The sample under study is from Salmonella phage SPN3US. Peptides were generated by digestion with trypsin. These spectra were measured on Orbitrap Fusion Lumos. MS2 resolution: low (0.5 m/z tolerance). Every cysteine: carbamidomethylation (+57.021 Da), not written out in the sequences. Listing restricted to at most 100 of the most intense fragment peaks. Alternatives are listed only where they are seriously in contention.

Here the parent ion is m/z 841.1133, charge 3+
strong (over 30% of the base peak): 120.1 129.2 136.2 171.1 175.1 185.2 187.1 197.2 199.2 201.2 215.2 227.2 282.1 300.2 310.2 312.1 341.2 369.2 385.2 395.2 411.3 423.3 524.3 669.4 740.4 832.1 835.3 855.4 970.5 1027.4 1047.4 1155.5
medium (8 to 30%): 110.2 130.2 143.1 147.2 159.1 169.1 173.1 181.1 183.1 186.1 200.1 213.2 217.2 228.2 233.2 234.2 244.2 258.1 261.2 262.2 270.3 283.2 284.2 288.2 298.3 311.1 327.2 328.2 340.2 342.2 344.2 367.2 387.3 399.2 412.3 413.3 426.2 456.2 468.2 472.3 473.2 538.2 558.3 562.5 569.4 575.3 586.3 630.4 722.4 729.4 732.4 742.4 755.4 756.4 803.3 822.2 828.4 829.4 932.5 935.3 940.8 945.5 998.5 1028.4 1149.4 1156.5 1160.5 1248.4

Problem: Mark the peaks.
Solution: y6 669.4; y10 1027.4; y7 740.4; b3-H2O 282.1; Imm-Y 136.2; y1 175.1; y8 855.4; b3 300.2; y9 970.5; y11 1155.5; y3-H2O 369.2; b7 722.4; b9 998.5; b2 213.2; b4 413.3; y10+i 1028.4; y3 387.3; y11+i 1156.5

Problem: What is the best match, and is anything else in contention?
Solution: DPSLPVIIYPTAVQGDDAPGQIVR
Posterior probability: 99%

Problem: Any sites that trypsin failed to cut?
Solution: Zero missed sites.

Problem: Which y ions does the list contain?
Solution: y1, y3, y6, y7, y8, y9, y10 and y11.

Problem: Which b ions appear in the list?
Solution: b2, b3, b4, b7 and b9.